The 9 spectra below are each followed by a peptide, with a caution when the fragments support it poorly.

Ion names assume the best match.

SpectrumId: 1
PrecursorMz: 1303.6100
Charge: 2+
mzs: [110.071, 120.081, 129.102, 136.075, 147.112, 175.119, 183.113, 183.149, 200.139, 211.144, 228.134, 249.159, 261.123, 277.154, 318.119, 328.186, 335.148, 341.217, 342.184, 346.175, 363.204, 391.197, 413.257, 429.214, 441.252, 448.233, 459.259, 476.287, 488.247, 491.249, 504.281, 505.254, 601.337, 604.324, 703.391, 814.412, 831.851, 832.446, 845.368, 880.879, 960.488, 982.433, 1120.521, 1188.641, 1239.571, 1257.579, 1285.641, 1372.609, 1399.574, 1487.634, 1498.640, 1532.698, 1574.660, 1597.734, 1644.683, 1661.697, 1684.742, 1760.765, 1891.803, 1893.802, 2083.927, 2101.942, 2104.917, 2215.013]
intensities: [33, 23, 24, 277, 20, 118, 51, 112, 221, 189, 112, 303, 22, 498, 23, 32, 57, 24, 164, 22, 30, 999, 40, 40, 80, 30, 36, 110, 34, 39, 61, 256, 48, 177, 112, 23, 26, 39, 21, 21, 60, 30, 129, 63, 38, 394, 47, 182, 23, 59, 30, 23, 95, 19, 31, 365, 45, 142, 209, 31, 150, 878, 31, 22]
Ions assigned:
110.071 H immonium
136.075 Y immonium
175.119 y1
183.149 IP-CO internal
200.139 LN-CO internal
211.144 IP internal
228.134 LN internal
249.159 a2
277.154 b2
318.119 y2-NH3
328.186 EVV internal
335.148 y2
341.217 LNI internal
342.184 PIM internal
363.204 a3
391.197 b3
441.252 PIMV internal
448.233 y3
476.287 a4
504.281 b4
505.254 y4
601.337 b5
604.324 y5
703.391 y6
880.879 y15(2+)
960.488 y8
1120.521 y9
1239.571 y10-H2O
1257.579 y10
1372.609 y11
1487.634 y12
1574.660 y13
1644.683 y14-NH3
1661.697 y14
1760.765 y15
1891.803 y16
2083.927 b18-NH3
2101.942 y18
2215.013 y19
Suggested sequence: YLNIPIMVSSDDHC(cam)QEVVGLC(cam)R isolated at M+1
Probability: 99%
PTMs: carbamidomethylation on C14 and carbamidomethylation on C21 | Elemental formula: C110H177N31O36S3 | Calculated mass: 2604.2135 Da | Explained intensity: 90% | Cleavages seen: 19 of 21 | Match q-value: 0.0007 | Observed mass: 2605.205 Da (M+1 peak)

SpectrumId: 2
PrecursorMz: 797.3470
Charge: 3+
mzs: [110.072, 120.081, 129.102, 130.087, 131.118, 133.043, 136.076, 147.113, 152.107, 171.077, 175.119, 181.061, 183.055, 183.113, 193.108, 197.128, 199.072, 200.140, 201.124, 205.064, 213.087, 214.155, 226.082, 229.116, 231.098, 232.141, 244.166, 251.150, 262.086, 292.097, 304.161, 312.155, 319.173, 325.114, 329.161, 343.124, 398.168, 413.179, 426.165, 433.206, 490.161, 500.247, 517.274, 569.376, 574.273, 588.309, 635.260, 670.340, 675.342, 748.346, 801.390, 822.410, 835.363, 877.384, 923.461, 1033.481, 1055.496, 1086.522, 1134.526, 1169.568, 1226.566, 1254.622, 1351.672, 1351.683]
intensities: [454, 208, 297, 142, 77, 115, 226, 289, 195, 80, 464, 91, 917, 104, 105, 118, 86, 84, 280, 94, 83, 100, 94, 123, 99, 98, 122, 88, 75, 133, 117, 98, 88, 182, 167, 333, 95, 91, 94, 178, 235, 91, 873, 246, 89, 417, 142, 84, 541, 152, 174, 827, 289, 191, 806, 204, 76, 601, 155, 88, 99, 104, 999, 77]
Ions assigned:
110.072 H immonium
120.081 F immonium
133.043 C(cam) immonium
175.119 y1
304.161 y2
413.179 b4
835.363 y8
Suggested sequence: SSTHIFNVEM(ox)TC(cam)EGC(cam)SGAVER isolated at M+3
Probability: 30%
Lower-ranked matches: none of these, probability 70%
Observed mass: 2389.019 Da (M+3 peak)

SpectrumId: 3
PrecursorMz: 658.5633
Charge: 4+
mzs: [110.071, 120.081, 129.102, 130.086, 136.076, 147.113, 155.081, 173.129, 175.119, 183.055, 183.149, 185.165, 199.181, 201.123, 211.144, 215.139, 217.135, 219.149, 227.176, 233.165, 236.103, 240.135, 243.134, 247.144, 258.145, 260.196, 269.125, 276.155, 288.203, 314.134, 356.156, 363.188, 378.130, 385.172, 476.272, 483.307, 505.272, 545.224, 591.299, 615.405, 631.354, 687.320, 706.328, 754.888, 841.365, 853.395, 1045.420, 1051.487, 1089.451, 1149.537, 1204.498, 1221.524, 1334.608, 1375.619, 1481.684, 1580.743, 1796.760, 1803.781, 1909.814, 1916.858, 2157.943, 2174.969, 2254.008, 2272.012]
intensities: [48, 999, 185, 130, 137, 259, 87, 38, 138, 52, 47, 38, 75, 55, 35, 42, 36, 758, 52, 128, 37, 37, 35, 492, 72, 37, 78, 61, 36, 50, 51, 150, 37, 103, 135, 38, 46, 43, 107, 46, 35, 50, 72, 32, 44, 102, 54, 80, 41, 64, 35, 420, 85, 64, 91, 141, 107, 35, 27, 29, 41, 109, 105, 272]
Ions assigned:
120.081 F immonium
129.102 y1-H2O
130.086 y1-NH3
147.113 y1
155.081 PG internal
173.129 SL-CO internal
183.149 LP-CO internal
201.123 SL internal
211.144 LP internal
219.149 a2
247.144 b2
258.145 y2-H2O
269.125 PGN internal
276.155 y2
356.156 PGNS internal
363.188 y3
378.130 FDD internal
476.272 y4
591.299 y5
706.328 y6
853.395 y7
1051.487 y9
1580.743 b14
1803.781 y15
1916.858 y16
2157.943 y19-NH3
2174.969 y19
2254.008 y20-H2O
2272.012 y20
Suggested sequence: VFLPGNSLMINLQDPTFDDLSEK with a calcium ion in place of two protons (+37.947 Da) (unlocalised)
Probability: 90%
Observed mass: 2630.224 Da

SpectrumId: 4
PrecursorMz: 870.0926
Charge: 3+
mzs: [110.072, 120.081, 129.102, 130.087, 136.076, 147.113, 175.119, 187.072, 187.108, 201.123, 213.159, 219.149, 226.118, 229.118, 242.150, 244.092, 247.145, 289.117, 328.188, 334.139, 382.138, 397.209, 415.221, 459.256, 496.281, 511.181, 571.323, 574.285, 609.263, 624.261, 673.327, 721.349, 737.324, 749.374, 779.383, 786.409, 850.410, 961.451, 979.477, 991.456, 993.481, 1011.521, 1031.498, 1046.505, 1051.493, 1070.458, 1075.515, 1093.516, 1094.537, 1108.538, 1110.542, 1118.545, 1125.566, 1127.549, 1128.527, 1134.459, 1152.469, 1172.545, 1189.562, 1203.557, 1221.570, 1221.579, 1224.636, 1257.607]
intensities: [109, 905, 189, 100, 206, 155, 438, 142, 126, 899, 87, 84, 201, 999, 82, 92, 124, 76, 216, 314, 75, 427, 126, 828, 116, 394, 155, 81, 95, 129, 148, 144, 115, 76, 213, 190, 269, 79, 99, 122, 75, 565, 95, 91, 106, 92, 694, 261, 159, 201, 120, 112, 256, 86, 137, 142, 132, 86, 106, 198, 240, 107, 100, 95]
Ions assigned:
175.119 y1
187.072 AD internal
187.108 VS internal
201.123 a2
213.159 LV internal
226.118 PQ internal
229.118 b2
242.150 LQ internal
328.188 b3
397.209 b4-H2O
415.221 b4
496.281 b5-H2O
609.263 y5
673.327 y6-CH4SO
737.324 y6
749.374 y13-H2O(2+)
786.409 y7-CH4SO
850.410 y7
961.451 b9-H2O
979.477 b9
991.456 y17(2+)
1011.521 y9-CH4SO
1075.515 y9
1093.516 b10
1125.566 y10-CH4SO
1172.545 y10-NH3
1189.562 y10
1203.557 b11-H2O
1221.570 b11
1224.636 y11-CH4SO
Suggested sequence: DLVSVLQEANQVVNPQLQTM(ox)ADR + an aluminium ion in place of three protons (+23.958 Da) (site open)
Probability: 90%
Observed mass: 2607.256 Da

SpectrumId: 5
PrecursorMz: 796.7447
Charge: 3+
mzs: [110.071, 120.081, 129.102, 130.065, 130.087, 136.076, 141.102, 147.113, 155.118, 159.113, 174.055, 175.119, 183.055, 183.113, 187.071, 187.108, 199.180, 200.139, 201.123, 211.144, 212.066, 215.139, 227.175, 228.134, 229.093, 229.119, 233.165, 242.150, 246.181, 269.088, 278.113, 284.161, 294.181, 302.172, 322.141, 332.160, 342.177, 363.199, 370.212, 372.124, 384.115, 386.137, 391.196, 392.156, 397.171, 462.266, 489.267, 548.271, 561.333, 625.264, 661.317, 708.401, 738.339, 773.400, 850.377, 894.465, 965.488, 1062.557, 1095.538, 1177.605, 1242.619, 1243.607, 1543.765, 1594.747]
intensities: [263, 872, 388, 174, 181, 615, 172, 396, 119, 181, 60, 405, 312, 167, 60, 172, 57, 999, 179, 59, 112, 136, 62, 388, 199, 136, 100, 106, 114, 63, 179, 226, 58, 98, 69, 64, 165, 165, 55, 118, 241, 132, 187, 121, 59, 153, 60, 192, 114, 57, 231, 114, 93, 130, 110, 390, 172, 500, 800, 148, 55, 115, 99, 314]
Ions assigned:
110.071 H immonium
120.081 F immonium
129.102 y1-H2O
130.087 y1-NH3
136.076 Y immonium
147.113 y1
183.113 SL-H2O internal
199.180 LI-CO internal
200.139 a2
201.123 SL internal
215.139 IT internal
227.175 LI internal
228.134 b2
229.093 NN internal
229.119 EV internal
246.181 y2
278.113 YN internal
284.161 ITS-H2O internal
302.172 ITS internal
332.160 FPS internal
342.177 NNL internal
363.199 a3
391.196 b3
392.156 YNN internal
489.267 y4
548.271 y10(2+)
661.317 y6
1095.538 y10
1242.619 y11
1543.765 y14
Suggested sequence: NLYNNLITSLFPSIHGN(deam)NEVK
Probability: 80%
Lower-ranked matches: NLYNNLITSLFPSIHGNN(deam)EVK, probability 5%
The doubt is over which residue is modified.
Observed mass: 2387.212 Da

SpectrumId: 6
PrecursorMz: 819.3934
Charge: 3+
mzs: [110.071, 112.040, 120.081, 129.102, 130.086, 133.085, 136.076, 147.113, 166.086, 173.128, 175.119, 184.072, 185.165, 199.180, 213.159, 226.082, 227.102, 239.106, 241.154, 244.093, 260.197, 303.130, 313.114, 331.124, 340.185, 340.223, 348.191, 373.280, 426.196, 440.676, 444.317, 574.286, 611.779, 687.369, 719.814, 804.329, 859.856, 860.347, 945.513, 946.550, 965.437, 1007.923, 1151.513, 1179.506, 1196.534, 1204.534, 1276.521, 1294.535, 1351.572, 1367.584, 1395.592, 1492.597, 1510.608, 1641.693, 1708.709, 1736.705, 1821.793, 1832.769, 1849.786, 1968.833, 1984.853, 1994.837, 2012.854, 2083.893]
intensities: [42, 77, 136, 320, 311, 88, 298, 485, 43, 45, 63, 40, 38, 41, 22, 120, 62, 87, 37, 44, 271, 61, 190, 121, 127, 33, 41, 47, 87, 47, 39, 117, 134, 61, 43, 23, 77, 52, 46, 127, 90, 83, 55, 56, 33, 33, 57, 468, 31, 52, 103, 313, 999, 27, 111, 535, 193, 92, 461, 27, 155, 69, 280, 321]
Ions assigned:
129.102 y1-H2O
130.086 y1-NH3
136.076 Y immonium
147.113 y1
184.072 b2-H3PO4
227.102 PE internal
260.197 y2
340.185 PEL internal
348.191 LYA internal
373.280 y3
444.317 y4
574.286 PELYA internal
687.369 PELYAI internal
946.550 y8
1151.513 a10
1179.506 b10
1276.521 b11-H2O
1294.535 b11
1367.584 a12
1395.592 b12
1492.597 b13-H2O
1510.608 b13
1708.709 a15
1736.705 b15
1821.793 a16
1832.769 b16-NH3
1849.786 b16
1984.853 a17
1994.837 b17-H2O
2012.854 b17
2083.893 b18
Suggested sequence: S(ph)NSILNGNLWDTDPELYAIIK
Probability: 70%
Lower-ranked matches: SNS(ph)ILNGNLWDTDPELYAIIK, probability 10%; none of these, probability 20%
The doubt is over which residue is modified.
Observed mass: 2455.158 Da

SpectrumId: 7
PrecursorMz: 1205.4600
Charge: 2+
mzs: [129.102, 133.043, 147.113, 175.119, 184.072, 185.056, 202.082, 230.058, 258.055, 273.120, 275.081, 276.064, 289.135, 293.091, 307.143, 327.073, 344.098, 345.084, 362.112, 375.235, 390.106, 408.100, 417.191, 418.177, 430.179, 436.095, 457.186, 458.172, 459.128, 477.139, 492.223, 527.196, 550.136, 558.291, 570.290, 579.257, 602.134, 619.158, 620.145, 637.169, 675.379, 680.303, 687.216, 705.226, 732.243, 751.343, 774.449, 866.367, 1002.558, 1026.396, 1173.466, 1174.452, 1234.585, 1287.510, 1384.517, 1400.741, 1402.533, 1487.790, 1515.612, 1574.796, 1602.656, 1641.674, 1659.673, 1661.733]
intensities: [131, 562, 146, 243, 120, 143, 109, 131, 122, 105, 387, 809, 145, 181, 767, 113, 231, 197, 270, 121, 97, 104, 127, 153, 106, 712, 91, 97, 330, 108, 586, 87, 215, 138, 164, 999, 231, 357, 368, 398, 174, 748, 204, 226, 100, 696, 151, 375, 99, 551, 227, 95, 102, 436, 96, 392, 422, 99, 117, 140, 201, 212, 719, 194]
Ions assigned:
129.102 y1-H2O
133.043 a1
147.113 y1
184.072 NS-H2O internal
202.082 NS internal
258.055 b2-H2O
273.120 SGQ internal
275.081 C(cam)N internal
276.064 b2
289.135 y2-H2O
307.143 y2
362.112 C(cam)NS internal
390.106 DC(cam)N internal
408.100 a3
417.191 y3-H2O
418.177 y3-NH3
436.095 b3
477.139 DC(cam)NS internal
492.223 y4
550.136 b4
579.257 y5
619.158 b5-H2O
620.145 b5-NH3
637.169 b5
680.303 y6
732.243 b6-H2O
751.343 y7
866.367 y8
1026.396 y9
1173.466 y10
1287.510 y11
1384.517 y12-H2O
1402.533 y12
1515.612 y13
1602.656 y14
1641.674 y15-H2O
1659.673 y15
Suggested sequence: C(cam)DC(cam)NSIGSLDNFC(cam)DATSGQC(cam)K isolated at M+1
Probability: 99%
PTMs: carbamidomethylation on C1, carbamidomethylation on C3, carbamidomethylation on C13 and carbamidomethylation on C20 | Elemental formula: C92H145N29O39S4 | Calculated mass: 2407.9137 Da | Explained intensity: 74% | Cleavages seen: 18 of 20 | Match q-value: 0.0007 | Observed mass: 2408.905 Da (M+1 peak)

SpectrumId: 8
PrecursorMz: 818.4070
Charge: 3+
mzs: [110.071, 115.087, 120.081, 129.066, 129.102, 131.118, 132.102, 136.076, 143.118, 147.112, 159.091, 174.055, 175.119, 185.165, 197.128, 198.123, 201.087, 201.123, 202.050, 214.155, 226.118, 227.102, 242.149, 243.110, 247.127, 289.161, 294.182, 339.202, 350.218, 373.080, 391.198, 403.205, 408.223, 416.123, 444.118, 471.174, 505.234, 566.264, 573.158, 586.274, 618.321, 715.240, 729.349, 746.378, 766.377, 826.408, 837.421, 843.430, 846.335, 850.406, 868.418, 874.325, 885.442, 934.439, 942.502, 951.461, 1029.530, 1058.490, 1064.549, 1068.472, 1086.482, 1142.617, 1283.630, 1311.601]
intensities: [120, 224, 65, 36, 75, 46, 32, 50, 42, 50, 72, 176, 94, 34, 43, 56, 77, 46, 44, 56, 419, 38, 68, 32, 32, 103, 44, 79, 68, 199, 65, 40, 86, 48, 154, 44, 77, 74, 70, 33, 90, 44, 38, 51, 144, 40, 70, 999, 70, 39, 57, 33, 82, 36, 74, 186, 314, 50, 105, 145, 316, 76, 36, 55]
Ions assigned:
110.071 H immonium
159.091 W immonium
175.119 y1
185.165 a2
197.128 VP internal
198.123 PQ-CO internal
201.123 IS internal
214.155 QI-CO internal
226.118 PQ internal
242.149 QI internal
289.161 y3
339.202 PQI internal
350.218 b3
505.234 y5
618.321 y6
729.349 y7-NH3
746.378 y7
826.408 y8-NH3
843.430 y8
850.406 b8-H2O
868.418 b8
942.502 y9
1029.530 y10
1058.490 a9
1068.472 b9-H2O
1086.482 b9
1142.617 y11
1311.601 b11
Suggested sequence: LVHTNSDTW(diox)PQISVPQISEGGR
Probability: 90%
PTMs: dioxidation on W9 | Elemental formula: C105H165N31O37 | Calculated mass: 2452.1983 Da | Explained intensity: 58% | Cleavages seen: 12 of 21 | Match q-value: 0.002 | Observed mass: 2452.199 Da

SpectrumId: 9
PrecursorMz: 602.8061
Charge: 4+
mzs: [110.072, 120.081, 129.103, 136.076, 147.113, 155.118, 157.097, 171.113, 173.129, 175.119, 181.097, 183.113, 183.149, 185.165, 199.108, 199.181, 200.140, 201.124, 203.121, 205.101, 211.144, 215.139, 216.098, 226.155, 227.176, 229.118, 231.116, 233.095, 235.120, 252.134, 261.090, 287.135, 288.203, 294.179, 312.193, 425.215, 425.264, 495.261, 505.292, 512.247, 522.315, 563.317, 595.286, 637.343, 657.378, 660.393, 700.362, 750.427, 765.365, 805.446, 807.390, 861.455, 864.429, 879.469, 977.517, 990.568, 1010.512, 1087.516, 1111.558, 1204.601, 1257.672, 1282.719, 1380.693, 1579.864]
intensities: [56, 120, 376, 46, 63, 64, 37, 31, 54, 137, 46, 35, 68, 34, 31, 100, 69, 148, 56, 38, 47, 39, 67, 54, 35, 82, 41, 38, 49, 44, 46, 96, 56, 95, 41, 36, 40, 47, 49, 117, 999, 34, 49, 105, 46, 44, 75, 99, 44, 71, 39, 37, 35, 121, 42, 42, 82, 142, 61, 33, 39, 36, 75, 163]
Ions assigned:
110.072 H immonium
171.113 PT-CO internal
175.119 y1
181.097 PT-H2O internal
183.113 b2-NH3
183.149 PL-CO internal
199.108 PT internal
200.140 b2
201.124 ID-CO internal
205.101 TM-CO internal
211.144 PL internal
215.139 LT internal
226.155 PK internal
229.118 ID internal
233.095 TM internal
235.120 PH internal
261.090 ME internal
288.203 y2
312.193 PLT internal
425.264 y3
495.261 b5-H3PO4
505.292 y4-NH3
522.315 y4
637.343 y5
750.427 y6
861.455 y7-H2O
879.469 y7
1010.512 y8
1087.516 b10
1111.558 y9
1204.601 precursor(2+)
1380.693 b13-H2O
Suggested sequence: KAPES(ph)PKPTAPLTMEIDPHLR
Probability: 80%
Lower-ranked matches: KAPESPKPT(ph)APLTMEIDPHLR, probability 10%
The doubt is over which residue is modified.
Observed mass: 2407.195 Da

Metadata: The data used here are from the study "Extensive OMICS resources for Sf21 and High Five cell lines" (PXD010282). Species in the dataset: Spodoptera frugiperda and Trichoplusia ni. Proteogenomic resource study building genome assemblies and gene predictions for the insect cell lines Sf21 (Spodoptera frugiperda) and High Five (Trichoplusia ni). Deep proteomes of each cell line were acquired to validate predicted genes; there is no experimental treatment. The protein sample was treated with trypsin for digestion. Fragments with a clear isotope pattern were recalculated as singly charged ions.